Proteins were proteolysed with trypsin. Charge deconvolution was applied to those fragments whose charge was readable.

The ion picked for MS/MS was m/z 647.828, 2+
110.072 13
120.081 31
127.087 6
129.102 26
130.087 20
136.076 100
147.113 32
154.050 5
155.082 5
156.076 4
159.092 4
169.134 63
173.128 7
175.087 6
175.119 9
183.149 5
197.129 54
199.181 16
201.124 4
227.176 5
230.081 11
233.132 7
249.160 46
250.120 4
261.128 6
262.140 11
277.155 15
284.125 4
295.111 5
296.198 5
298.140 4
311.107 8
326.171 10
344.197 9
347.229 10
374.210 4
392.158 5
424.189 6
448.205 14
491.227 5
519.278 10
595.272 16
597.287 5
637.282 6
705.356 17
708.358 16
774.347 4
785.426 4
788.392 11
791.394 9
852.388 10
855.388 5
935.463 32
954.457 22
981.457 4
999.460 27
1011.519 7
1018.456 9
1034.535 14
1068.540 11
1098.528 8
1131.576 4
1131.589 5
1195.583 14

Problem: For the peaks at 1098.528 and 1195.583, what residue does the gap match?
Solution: The step is 97.055; proline (P) has residue mass 97.053 and matches it.

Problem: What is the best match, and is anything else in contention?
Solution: VPVFM(+15.99)WGDSIK 0.99

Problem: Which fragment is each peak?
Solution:
147.113,y1 +K
347.229,y3 +SI
519.278,y5 +GD
705.356,y6 +W
852.388,y7 +M(+15.99)
999.460,y8 +F
1098.528,y9 +V
1195.583,y10 +P
197.129,b2 +VP
296.198,b3 +V
129.102,y1-H2O
130.087,y1-NH3
788.392,y7-CH4SO
935.463,y8-CH4SO
981.457,y8-H2O
491.227,y8-H2O²⁺
1034.535,y9-CH4SO
1131.589,y10-CH4SO
169.134,a2
344.197,internal PVF
120.081,F immonium
159.092,W immonium

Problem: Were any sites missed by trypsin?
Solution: Count: 0.

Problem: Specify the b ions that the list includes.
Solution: b2 and b3.